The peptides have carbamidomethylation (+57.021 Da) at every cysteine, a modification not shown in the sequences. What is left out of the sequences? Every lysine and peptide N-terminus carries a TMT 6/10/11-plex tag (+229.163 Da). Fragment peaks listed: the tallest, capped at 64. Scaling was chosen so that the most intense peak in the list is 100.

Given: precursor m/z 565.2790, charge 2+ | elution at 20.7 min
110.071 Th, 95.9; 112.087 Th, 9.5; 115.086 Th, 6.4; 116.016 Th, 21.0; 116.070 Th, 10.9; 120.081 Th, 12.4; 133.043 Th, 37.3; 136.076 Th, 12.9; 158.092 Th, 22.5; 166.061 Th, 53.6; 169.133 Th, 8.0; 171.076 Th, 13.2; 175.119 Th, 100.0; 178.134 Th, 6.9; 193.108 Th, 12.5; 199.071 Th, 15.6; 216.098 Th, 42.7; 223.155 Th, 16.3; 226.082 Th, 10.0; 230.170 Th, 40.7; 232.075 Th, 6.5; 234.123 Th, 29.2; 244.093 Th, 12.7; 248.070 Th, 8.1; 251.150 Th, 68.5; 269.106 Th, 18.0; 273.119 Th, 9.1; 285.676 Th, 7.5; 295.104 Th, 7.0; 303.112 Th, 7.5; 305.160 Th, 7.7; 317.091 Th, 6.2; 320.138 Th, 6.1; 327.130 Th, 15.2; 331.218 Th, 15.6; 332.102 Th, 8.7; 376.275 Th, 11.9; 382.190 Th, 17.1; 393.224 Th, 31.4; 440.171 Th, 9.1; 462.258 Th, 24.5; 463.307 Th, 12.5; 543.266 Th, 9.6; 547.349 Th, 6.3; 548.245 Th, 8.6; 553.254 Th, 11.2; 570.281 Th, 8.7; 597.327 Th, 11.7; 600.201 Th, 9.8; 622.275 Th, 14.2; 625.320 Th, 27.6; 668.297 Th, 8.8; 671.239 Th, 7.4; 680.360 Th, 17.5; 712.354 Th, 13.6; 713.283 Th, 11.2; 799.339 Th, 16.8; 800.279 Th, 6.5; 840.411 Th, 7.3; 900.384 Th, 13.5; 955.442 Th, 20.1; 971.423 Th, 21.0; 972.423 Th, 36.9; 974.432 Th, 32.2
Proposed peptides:
* TMYSQDR | 0.99
Mods: only the fixed ones; Theoretical neutral mass: 1128.5436 Da; Bond coverage: 6 of 6; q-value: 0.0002; Organism: Mus musculus; Measured neutral mass: 1128.543 Da; Order not fixed by the main ion series: none
Labelled peaks: Imm-R-17 112.09 | Imm-Y 136.08 | y1-17 158.09 | y1 175.12 | intact tag 230.17 | y2-17 273.12 | b1 331.22 | b2 462.26 | a3 597.33 | b3 625.32 | y5 668.30 | b4 712.35 | y6 799.34 | b5 840.41 | b6 955.44

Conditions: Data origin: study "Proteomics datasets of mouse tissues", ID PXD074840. The specimen is from Mus musculus. Experimental condition: strain: C57BL/6N; sex: male and female mixed in TMT set. Digestion protease: trypsin. Spectra from Orbitrap Exploris 240, fragmentation method HCD.